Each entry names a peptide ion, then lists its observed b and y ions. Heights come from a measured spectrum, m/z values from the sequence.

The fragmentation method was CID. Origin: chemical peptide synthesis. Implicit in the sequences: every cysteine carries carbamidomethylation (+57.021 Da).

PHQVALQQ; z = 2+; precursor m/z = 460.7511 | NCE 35
147.08 24 y1+
235.12 10 b2+
267.15 1 b5++
275.14 31 y2+
323.69 3 b6++
363.18 13 b3+
388.22 41 y3+
412.22 1 y7++
533.28 37 b5+
558.32 6 y5+
646.37 100 b6+
686.38 4 y6+
774.43 94 b7+
823.44 1 y7+

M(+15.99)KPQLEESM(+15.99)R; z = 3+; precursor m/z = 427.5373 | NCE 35
175.12 4 y1+
187.10 1 b3++
205.10 3 y3++
251.13 5 b4++
269.62 6 y4++
276.14 9 b2+
307.67 29 b5++
322.15 5 y2+
334.14 10 y5++
372.19 92 b6++
373.19 2 b3+
390.68 31 y6++
409.19 39 y3+
436.71 6 b7++
480.23 6 b8++
501.25 23 b4+
503.24 30 y8++
538.23 100 y4+
553.75 2 b9++
567.28 10 y9++
614.33 19 b5+
667.27 33 y5+
743.38 7 b6+
780.36 3 y6+
872.42 1 b7+
1005.47 1 y8+

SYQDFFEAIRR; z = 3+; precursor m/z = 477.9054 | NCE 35
166.11 1 y2++
175.12 3 y1+
251.10 72 b2+
258.17 3 y4++
322.70 3 y5++
331.22 2 y2+
379.16 9 b3+
396.23 12 y6++
444.30 1 y3+
469.76 39 y7++
494.19 6 b4+
515.34 1 y4+
527.28 100 y8++
641.26 2 b5+
644.38 1 y5+
672.84 23 y10++
788.33 1 b6+
791.45 1 y6+
917.37 1 b7+
938.52 1 y7+
988.40 1 b8+
1101.49 1 b9+

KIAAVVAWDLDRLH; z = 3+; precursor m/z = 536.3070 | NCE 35
156.08 4 y1+
157.12 1 b3++
213.13 6 y3++
242.17 3 b5++
242.19 3 b2+
269.16 2 y2+
270.65 2 y4++
291.70 1 b6++
313.22 3 b3+
327.19 8 y5++
327.22 8 b7++
384.70 6 y6++
420.26 1 b8++
425.26 7 y3+
477.74 12 y7++
477.77 12 b9++
483.33 9 b5+
513.26 10 y8++
540.29 7 y4+
562.80 5 y9++
582.40 8 b6+
612.33 9 y10++
647.85 16 y11++
653.37 41 y5+
653.43 41 b7+
669.88 6 b12++
683.37 52 y12++
726.42 37 b13++
739.91 100 y13++
768.40 19 y6+
839.51 2 b8+
954.48 13 y7+
954.54 13 b9+
1025.52 5 y8+
1067.62 1 b10+
1124.58 2 y9+
1182.65 2 b11+
1223.65 1 y10+
1294.69 1 y11+
1338.75 1 b12+
1365.73 1 y12+

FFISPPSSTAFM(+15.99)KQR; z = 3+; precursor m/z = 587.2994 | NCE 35
175.12 1 y1+
216.14 1 y3++
295.14 17 b2+
303.18 2 y2+
363.19 2 y5++
408.23 5 b3+
431.27 4 y3+
449.23 1 y7++
492.75 2 y8++
495.26 6 b4+
536.27 4 y9++
578.31 21 y4+
584.79 1 y10++
592.31 1 b5+
633.32 30 y11++
676.84 69 y12++
689.37 2 b6+
725.38 1 y5+
729.36 1 b13++
733.38 100 y13++
776.40 1 b7+
793.39 1 b14++
796.41 1 y6+
863.43 1 b8+
897.46 1 y7+
964.48 5 b9+
984.49 1 y8+
1035.51 1 b10+
1071.53 1 y9+
1168.58 1 y10+

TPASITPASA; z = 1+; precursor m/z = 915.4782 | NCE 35
270.14 3 b3+
345.18 24 y4+
357.18 8 b4+
446.22 38 y5+
470.26 20 b5+
559.31 2 y6+
571.31 100 b6+
646.34 6 y7+
668.36 3 b7+
717.38 5 y8+
739.40 25 b8+
814.43 3 y9+
826.43 29 b9+

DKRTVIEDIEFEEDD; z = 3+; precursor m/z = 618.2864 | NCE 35
244.13 1 b2+
249.07 11 y2+
251.14 1 b4++
357.22 2 b6++
378.11 5 y3+
400.23 2 b3+
421.74 3 b7++
479.25 3 b8++
501.28 4 b4+
507.16 6 y4+
535.80 13 b9++
600.32 86 b10++
600.35 86 b5+
654.23 6 y5+
673.85 32 b11++
713.43 2 b6+
738.37 65 b12++
783.27 4 y6+
802.89 100 b13++
805.37 3 y13++
842.47 4 b7+
860.41 84 b14++
869.41 1 y14++
896.35 2 y7+
957.50 4 b8+
1011.38 1 y8+
1070.58 1 b9+
1199.63 1 b10+